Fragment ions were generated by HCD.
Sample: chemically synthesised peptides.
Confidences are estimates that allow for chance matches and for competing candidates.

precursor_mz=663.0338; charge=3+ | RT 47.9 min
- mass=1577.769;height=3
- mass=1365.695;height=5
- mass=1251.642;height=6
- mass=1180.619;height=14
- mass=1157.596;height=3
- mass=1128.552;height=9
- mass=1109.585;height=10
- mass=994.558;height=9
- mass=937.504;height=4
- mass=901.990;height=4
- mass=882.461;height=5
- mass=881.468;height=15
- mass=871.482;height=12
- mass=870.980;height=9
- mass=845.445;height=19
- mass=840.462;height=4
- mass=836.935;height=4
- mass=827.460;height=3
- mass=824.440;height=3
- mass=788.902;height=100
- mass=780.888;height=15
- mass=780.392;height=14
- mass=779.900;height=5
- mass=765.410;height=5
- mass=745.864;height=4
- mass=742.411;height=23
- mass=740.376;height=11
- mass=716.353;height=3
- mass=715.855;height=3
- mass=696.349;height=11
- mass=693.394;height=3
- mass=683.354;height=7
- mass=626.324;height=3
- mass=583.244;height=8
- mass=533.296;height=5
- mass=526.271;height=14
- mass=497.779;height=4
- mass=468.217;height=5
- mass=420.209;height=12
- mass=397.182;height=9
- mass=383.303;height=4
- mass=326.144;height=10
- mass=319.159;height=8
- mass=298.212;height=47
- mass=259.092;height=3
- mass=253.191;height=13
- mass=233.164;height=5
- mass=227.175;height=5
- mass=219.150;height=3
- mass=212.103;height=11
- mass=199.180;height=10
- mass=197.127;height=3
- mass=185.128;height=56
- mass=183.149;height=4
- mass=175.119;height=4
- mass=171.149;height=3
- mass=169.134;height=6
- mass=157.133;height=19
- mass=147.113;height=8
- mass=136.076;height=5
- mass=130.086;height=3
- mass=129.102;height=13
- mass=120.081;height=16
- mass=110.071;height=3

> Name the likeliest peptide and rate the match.
1. IALLPNNAADLGKYITGDK	secure

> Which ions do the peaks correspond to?
147.11 [y1]; 319.16 [y3]; 420.21 [y4]; 533.30 [y5]; 696.35 [y6]; 881.47 [y8]; 994.56 [y9]; 497.78 [y9^2]; 1109.59 [y10]; 1180.62 [y11]; 1365.70 [y13]; 683.35 [y13^2]; 740.38 [y14^2]; 788.90 [y15^2]; 845.45 [y16^2]; 901.99 [y17^2]; 937.50 [y18^2]; 185.13 [b2]; 298.21 [b3]; 129.10 [y1-H2O]; 130.09 [y1-NH3]; 779.90 [y15-H2O^2]; 780.39 [y15-NH3^2]; 836.94 [y16-NH3^2]; 157.13 [a2]; 199.18 [int(LL-CO)]; 212.10 [int(PN)]; 227.18 [int(LL)]; 326.14 [int(PNN)]; 397.18 [int(PNNA)]; 468.22 [int(PNNAA)]; 583.24 [int(PNNAAD)]; 136.08 [imm. Y]; 780.89 [y15-NH3^2 iso1]

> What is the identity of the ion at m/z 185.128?
m/z 185.128 is due to b2, that is, the first 2 residues (IA), charge 1+.

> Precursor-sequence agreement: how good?
The error is +0.5 ppm, given a calculated m/z of 663.0335.